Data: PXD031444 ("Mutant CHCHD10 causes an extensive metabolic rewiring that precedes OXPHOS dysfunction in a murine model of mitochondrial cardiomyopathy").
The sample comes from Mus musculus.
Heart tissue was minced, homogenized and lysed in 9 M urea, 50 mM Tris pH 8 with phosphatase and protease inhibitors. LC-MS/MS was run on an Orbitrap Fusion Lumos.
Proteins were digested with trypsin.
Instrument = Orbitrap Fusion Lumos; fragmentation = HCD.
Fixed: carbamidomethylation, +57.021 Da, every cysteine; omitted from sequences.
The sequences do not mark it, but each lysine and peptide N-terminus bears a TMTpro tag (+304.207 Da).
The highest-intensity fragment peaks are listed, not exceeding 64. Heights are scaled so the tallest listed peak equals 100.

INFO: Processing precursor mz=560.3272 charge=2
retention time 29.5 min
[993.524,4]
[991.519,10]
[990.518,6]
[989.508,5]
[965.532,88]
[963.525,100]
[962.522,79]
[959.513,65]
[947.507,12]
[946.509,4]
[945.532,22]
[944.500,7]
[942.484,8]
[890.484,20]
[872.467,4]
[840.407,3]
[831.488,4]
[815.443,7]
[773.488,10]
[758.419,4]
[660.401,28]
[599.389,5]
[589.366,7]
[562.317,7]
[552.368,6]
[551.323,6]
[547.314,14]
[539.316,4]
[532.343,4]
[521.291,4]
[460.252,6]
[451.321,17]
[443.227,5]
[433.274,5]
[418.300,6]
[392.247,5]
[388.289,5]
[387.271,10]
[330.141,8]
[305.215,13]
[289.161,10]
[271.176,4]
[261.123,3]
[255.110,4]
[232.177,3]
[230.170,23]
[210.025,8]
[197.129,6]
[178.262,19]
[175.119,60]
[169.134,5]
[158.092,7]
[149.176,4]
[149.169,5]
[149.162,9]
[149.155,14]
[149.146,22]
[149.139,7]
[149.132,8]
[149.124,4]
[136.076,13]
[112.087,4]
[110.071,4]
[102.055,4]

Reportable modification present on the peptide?
No, none.

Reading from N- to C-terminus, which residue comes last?
R, arginine.

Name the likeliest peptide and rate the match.
1. GGGALLGDR: 98%

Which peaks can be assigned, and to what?
175.119 y(1)+, 460.252 y(4)+, 758.419 y(8)+, 547.314 b(4)+, 660.401 b(5)+, 773.488 b(6)+, 945.532 b(8)+, 158.092 y(1)-NH3+, 330.141 y(3)-NH3+, 443.227 y(4)-NH3+, 551.323 p-H2O++, 112.087 immonium R-NH3, 305.215 tag ion

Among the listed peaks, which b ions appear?
b4, b5, b6 and b8.